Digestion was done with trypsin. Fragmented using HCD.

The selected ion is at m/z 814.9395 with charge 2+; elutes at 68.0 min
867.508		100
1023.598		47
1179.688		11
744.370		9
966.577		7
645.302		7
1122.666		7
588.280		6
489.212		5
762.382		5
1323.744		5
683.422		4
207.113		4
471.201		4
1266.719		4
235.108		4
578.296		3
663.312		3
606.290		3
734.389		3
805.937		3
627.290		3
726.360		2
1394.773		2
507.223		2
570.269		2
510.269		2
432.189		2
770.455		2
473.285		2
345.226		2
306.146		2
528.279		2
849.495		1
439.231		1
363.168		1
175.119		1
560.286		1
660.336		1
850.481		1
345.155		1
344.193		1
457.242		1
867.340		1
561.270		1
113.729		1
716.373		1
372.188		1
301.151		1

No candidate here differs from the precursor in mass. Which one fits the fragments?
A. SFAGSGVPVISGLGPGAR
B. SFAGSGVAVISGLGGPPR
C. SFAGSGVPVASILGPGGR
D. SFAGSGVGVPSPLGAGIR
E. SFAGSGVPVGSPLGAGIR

D; SFAGSGVGVPSPLGAGIR. The b and y ion matches total 12 for A, 12 for B, 12 for C, 20 for D and 16 for E.

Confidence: 0.99
Peak labels: [(175.119, "y1+"), (207.113, "a2+"), (235.108, "b2+"), (301.151, "internal GSGV"), (306.146, "b3+"), (345.155, "b4-H2O+"), (345.226, "y3+"), (363.168, "b4+"), (432.189, "b5-H2O+"), (473.285, "y5+"), (489.212, "b6-H2O+"), (507.223, "b6+"), (578.296, "a7+"), (588.280, "b7-H2O+"), (606.290, "b7+"), (645.302, "b8-H2O+"), (663.312, "b8+"), (683.422, "y7+"), (734.389, "a9+"), (744.370, "b9-H2O+"), (762.382, "b9+"), (770.455, "y8+"), (805.937, "precursor-H2O++"), (849.495, "y9-H2O+"), (850.481, "y9-NH3+"), (867.508, "y9+"), (966.577, "y10+"), (1023.598, "y11+"), (1122.666, "y12+"), (1179.688, "y13+"), (1266.719, "y14+"), (1323.744, "y15+"), (1394.773, "y16+")]